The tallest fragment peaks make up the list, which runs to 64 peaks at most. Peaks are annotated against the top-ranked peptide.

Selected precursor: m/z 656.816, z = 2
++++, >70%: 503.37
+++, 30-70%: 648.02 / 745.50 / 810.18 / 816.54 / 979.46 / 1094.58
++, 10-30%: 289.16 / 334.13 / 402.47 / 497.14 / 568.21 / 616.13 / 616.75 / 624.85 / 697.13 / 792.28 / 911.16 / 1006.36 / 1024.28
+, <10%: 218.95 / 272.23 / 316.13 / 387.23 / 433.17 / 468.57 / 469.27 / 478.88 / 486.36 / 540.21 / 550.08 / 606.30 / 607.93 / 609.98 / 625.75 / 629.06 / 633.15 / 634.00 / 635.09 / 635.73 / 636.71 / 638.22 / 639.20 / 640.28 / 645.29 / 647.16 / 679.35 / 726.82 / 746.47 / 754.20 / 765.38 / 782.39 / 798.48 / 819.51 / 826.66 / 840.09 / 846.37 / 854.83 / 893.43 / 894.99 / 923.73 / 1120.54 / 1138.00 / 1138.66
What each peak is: 289.16 = y2, 402.47 = y3, 503.37 = y4, 616.13 = y5, 745.50 = y6, 816.54 = y7, 979.46 = y8, 1094.58 = y9, 218.95 = b2, 334.13 = b3, 497.14 = b4, 568.21 = b5, 697.13 = b6, 810.18 = b7, 911.16 = b8, 1024.28 = b9, 1138.66 = b10, 272.23 = y2-NH3, 486.36 = y4-NH3, 798.48 = y7-H2O, 316.13 = b3-H2O, 550.08 = b5-H2O, 679.35 = b6-H2O, 792.28 = b7-H2O, 893.43 = b8-H2O, 1006.36 = b9-H2O, 1120.54 = b10-H2O, 469.27 = a4, 540.21 = a5, 782.39 = a7, 648.02 = parent-H2O++, 746.47 = y6 13C
Leading candidate: M[Oxidation]ADYAEITINR
Match confidence: almost certain, 99%
PTMs: oxidation on M1; Calculated mass: 1311.6129 Da; Bond coverage: 9 of 10; Residues whose order the peaks leave open: M1-A2

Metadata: Species listed for the study: Acetobacterium wieringae and Anaerotignum neopropionicum DSM 3847. Sample conditions: strain: Acetobacterium wieringae strain JM + Anaerotignum neopropionicum DSM 3847; material: cell pellet; treatment: carbon monoxide with 20 mM acetate; medium: basal medium with 1 mM formate, 0.1 g/L yeast extract, 20 mM acetate, CO/N2/CO2 (50:30:20) headspace; time: day 4; extract: SDS lysate, in-gel trypsin digest; fraction: gel slice 1. Proteolysis: trypsin. Acquisition details: instrument LTQ Orbitrap, fragmentation CID. Fragment tolerance: 0.5 m/z.